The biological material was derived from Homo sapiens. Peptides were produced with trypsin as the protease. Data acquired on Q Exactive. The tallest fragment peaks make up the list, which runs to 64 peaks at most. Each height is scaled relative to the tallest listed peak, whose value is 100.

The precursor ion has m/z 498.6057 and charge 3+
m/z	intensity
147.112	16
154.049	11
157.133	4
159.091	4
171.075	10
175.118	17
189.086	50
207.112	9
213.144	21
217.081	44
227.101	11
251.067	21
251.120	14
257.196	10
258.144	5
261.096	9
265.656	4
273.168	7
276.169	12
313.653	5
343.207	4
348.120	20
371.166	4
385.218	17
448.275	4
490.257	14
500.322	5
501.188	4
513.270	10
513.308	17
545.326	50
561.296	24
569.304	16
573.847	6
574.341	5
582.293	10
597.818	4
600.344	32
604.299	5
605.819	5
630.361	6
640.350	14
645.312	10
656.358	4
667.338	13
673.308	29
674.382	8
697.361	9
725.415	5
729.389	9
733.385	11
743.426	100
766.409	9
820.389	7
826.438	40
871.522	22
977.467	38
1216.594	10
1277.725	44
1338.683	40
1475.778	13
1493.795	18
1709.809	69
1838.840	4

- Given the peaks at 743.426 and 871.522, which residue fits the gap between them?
  Measured gap 128.096 versus residue mass 128.095: a match to lysine (K).

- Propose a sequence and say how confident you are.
  SEMFKKPTPSTLK (prob. 0.99)

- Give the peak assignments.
  m/z 147.112: y1
m/z 448.275: y4
m/z 545.326: y5
m/z 273.168: y5²⁺
m/z 743.426: y7
m/z 871.522: y8
m/z 573.847: y10²⁺
m/z 1277.725: y11
m/z 217.081: b2
m/z 348.120: b3
m/z 725.415: y7-H2O
m/z 630.361: y11-H2O²⁺
m/z 1216.594: b11-H2O
m/z 189.086: a2
m/z 1493.795: p

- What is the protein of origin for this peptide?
  Collagen alpha-1(IV) chain (COL4A1, P02462), residues 1639 to 1651.

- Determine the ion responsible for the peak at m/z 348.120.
  m/z 348.120 is assigned as b3, that is, the first 3 residues (SEM), charge 1+.

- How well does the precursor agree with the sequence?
  The calculated m/z comes out at 498.6059, for an error of -0.5 ppm.